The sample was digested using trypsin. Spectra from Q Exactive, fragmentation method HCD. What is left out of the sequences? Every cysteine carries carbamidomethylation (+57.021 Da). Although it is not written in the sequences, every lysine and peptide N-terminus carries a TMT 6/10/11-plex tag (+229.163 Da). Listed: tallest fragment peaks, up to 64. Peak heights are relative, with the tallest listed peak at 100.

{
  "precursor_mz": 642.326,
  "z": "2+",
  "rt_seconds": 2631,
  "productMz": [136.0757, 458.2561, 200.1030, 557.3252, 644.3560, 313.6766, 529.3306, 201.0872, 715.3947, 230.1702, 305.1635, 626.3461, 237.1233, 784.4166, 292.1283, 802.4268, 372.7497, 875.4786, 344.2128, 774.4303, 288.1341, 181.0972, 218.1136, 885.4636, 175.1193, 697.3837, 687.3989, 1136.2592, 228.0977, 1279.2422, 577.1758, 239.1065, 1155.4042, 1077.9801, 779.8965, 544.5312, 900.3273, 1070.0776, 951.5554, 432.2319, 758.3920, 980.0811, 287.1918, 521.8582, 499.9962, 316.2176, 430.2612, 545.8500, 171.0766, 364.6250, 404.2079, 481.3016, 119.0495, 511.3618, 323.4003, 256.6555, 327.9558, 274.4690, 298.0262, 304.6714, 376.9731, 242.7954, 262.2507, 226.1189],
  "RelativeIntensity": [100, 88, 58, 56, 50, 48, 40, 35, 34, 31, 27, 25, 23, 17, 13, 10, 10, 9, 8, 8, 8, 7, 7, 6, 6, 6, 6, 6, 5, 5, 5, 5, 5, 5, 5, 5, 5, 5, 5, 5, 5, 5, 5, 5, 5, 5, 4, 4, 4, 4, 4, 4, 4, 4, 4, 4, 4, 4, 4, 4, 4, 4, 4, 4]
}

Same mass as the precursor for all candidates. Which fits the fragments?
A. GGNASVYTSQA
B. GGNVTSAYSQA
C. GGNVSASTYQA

Answer: C (GGNVSASTYQA). Matched b and y ions stand at 5 for A, 5 for B and 8 for C.

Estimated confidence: 0.99
Peak assignments:
218.1136 → y2
287.1918 → b1
344.2128 → b2
458.2561 → b3
557.3252 → b4
644.3560 → b5
715.3947 → b6
802.4268 → b7
200.1030 → y2-H2O
201.0872 → y2-NH3
626.3461 → b5-H2O
697.3837 → b6-H2O
784.4166 → b7-H2O
885.4636 → b8-H2O
316.2176 → a2
430.2612 → a3
529.3306 → a4
687.3989 → a6
774.4303 → a7
292.1283 → internal YQ
136.0757 → Y immonium
230.1702 → tag ion